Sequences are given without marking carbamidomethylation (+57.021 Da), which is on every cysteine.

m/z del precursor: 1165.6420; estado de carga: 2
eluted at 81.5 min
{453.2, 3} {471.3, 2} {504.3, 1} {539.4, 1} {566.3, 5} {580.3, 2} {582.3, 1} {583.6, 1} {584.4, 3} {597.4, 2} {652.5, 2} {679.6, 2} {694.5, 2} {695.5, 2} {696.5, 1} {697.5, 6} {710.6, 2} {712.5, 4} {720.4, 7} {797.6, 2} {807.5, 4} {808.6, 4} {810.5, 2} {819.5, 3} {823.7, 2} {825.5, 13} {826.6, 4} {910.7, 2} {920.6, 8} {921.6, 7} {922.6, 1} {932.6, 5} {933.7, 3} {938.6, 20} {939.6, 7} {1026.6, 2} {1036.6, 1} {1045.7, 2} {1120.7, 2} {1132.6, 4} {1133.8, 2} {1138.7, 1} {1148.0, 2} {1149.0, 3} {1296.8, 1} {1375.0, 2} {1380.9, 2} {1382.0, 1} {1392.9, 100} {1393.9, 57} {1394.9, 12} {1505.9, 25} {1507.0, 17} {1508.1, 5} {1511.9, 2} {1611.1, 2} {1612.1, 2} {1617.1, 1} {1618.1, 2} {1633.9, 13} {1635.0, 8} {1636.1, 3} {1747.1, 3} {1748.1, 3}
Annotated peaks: y4+ 504.3 | y6+ 720.4 | y7+ 819.5 | y8+ 932.6 | y10+ 1132.6 | y12+ 1392.9 | y13+ 1505.9 | y14+ 1633.9 | y15+ 1747.1 | b5+ 584.4 | b6+ 697.5 | b7+ 825.5 | b8+ 938.6 | b4-H2O+ 453.2 | b5-H2O+ 566.3 | b6-H2O+ 679.6 | b7-H2O+ 807.5 | b8-H2O+ 920.6 | a8+ 910.7 | b7+ isotope 826.6 | y8+ isotope 933.7 | b8+ isotope 939.6 | y12+ isotope 1393.9 | y13+ isotope 1507.0 | y14+ isotope 1635.0 | y15+ isotope 1748.1
Proposed peptide: ELLDLLQLPYSIIVSEVEEK (99%)
Bonds covered: 9 of 19
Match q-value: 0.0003
Source protein: dTTP/UTP pyrophosphatase (maf, Q02169)
Location: 16-35
Observed mass: 2329.269 Da
Residues the ladder does not order: E1-L5, P9-Y10, S11-I12, S15-E16, V17-K20

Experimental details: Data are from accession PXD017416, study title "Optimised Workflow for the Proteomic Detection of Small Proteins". Sample species: Bacillus subtilis subsp. subtilis str. 168. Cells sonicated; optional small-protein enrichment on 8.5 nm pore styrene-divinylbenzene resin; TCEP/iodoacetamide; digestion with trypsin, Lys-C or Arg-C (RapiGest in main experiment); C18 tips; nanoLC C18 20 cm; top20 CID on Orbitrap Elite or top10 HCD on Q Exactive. The sample: strain: 168 trp+; material: cells (intracellular proteins); extract: Lys-C digest; method: LTQ Orbitrap Elite, CID. Peptides were generated by digestion with trypsin. Fragmentation = CID. The fragment scans are low resolution (about ±0.5 m/z).